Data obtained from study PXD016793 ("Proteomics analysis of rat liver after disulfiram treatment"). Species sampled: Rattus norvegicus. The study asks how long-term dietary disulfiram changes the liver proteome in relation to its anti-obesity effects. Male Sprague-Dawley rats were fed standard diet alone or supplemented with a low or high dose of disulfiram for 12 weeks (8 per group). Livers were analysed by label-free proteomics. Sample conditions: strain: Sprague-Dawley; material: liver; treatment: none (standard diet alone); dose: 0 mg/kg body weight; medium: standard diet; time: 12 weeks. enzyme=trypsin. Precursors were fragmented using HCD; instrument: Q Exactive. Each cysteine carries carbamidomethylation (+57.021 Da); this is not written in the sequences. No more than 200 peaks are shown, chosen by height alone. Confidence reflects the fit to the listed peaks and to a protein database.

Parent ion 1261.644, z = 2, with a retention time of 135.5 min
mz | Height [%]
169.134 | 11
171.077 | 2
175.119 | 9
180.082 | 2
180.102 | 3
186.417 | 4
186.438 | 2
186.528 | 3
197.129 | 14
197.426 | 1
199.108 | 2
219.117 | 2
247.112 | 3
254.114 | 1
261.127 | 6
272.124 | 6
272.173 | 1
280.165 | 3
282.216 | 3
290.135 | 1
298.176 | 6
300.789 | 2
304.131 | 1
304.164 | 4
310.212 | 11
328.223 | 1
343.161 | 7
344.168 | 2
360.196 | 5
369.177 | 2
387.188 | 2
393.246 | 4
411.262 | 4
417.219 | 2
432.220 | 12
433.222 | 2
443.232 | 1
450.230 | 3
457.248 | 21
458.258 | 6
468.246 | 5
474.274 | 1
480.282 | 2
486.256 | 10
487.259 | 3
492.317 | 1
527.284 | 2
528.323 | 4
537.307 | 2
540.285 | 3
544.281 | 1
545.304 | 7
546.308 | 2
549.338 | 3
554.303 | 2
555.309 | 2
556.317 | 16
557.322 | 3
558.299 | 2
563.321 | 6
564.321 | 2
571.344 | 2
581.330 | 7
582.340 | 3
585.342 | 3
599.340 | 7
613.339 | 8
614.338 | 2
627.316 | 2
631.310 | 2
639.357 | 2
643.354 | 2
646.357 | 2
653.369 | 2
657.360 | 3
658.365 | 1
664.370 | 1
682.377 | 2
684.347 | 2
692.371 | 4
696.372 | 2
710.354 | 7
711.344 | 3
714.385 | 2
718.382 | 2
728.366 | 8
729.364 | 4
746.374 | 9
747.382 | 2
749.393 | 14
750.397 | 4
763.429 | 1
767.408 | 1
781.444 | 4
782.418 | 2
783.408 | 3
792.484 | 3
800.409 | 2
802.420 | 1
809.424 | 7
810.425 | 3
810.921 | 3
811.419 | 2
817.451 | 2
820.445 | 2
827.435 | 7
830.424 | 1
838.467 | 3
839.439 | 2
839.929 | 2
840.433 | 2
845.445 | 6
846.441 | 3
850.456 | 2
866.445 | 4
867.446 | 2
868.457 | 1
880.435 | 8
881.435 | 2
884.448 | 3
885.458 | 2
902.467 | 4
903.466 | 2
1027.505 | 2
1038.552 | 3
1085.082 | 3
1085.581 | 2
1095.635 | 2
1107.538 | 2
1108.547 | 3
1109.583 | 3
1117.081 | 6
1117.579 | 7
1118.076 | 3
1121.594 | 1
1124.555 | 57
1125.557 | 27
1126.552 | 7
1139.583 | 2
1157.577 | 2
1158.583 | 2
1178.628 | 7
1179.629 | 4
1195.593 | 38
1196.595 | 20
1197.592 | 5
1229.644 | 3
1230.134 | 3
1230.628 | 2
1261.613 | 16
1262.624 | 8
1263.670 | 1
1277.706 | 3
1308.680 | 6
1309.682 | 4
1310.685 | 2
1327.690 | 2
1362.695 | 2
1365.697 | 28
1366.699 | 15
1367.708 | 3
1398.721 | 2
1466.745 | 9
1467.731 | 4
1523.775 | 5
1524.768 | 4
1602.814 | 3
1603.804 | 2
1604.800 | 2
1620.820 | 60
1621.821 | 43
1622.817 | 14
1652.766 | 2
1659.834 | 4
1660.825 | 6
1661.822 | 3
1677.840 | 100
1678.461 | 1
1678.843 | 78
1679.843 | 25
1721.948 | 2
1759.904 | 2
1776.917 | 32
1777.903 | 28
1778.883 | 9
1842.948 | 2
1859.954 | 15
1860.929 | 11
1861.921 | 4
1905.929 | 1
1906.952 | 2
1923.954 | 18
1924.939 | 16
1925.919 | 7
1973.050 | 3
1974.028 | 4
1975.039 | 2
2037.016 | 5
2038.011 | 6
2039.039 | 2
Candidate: STTPVIM[+15.9949]VGPGTGIAPFMGFIQER
Estimated confidence: firm, 99%
PTMs: oxidation on M7; Formula: C113H180N28O33S2; Calculated mass: 2521.2709 Da; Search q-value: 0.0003; Protein match: NADPH--cytochrome P450 reductase (Por, P00388); Order not fixed by the main ion series: S1-T3
Annotated peaks: {"1677.840": "y16", "1678.843": "y16 isotope", "1620.820": "y15", "1124.555": "y9", "1621.821": "y15 isotope", "1195.593": "y10", "1776.917": "y17", "1365.697": "y12", "1125.557": "y9 isotope", "1679.843": "y16 2nd isotope", "457.248": "internal-PVIM[+15.9949]", "1196.595": "y10 isotope", "1923.954": "y18", "556.317": "internal-PVIM[+15.9949]V", "1859.954": "y18-CH4SO", "1366.699": "y12 isotope", "197.129": "internal-PV", "1622.817": "y15 2nd isotope", "749.393": "y6", "432.220": "y3", "310.212": "internal-PVI", "169.134": "internal-PV-CO", "486.256": "b5", "1466.745": "y13", "175.119": "y1", "746.374": "b7", "613.339": "internal-PVIM[+15.9949]VG", "880.435": "y7", "728.366": "b7-H2O", "581.330": "b6-H2O", "545.304": "y4", "1117.579": "y21++ isotope", "827.435": "b8-H2O", "599.340": "b6", "1126.552": "y9 2nd isotope", "1117.081": "y21++", "458.258": "a5", "261.127": "internal-IM[+15.9949]", "2038.011": "y19 isotope", "1660.825": "y16-NH3", "272.124": "b3-H2O", "845.445": "b8", "1308.680": "y11", "298.176": "internal-TPV", "360.196": "internal-VIM[+15.9949]", "1197.592": "y10 2nd isotope", "2037.016": "y19", "468.246": "b5-H2O", "1523.775": "y14", "1309.682": "y11 isotope", "1659.834": "y16-H2O", "750.397": "y6 isotope", "902.467": "b9", "304.164": "y2", "1524.768": "y14 isotope", "781.444": "b8-CH4SO", "692.371": "y5", "411.262": "internal-TPVI", "729.364": "b7-H2O isotope", "280.165": "internal-TPV-H2O", "557.322": "internal-PVIM[+15.9949]V isotope", "810.921": "y15++", "884.448": "b9-H2O", "1367.708": "y12 2nd isotope", "247.112": "internal-M[+15.9949]V", "1108.547": "y9-NH3 isotope", "1085.082": "y21-CH4SO++", "1118.076": "y21++ 2nd isotope", "838.467": "b9-CH4SO", "846.441": "b8 isotope", "487.259": "b5 isotope", "1661.822": "y16-NH3 isotope", "1229.644": "parent-CH4SO++", "1602.814": "y15-H2O", "1107.538": "y9-NH3", "1027.505": "y8", "682.377": "b7-CH4SO", "1603.804": "y15-H2O isotope", "369.177": "b4-H2O", "811.419": "y15++ isotope", "718.382": "a7", "571.344": "a6", "614.338": "internal-PVIM[+15.9949]VG isotope", "1085.581": "y21-CH4SO++ isotope", "387.188": "b4", "1398.721": "b15", "747.382": "b7 isotope", "417.219": "internal-IM[+15.9949]VG", "219.117": "internal-M[+15.9949]V-CO", "1158.583": "b12 isotope", "433.222": "y3 isotope", "1327.690": "b14", "1310.685": "y11 2nd isotope", "1604.800": "y15-H2O 2nd isotope", "817.451": "a8", "199.108": "internal-TP", "881.435": "y7 isotope", "1157.577": "b12", "885.458": "b9-H2O isotope", "1139.583": "b12-H2O", "903.466": "b9 isotope", "171.077": "b2-H2O", "546.308": "y4 isotope", "290.135": "b3", "830.424": "y16-H2O++", "1905.929": "y18-H2O", "304.131": "internal-M[+15.9949]VG"}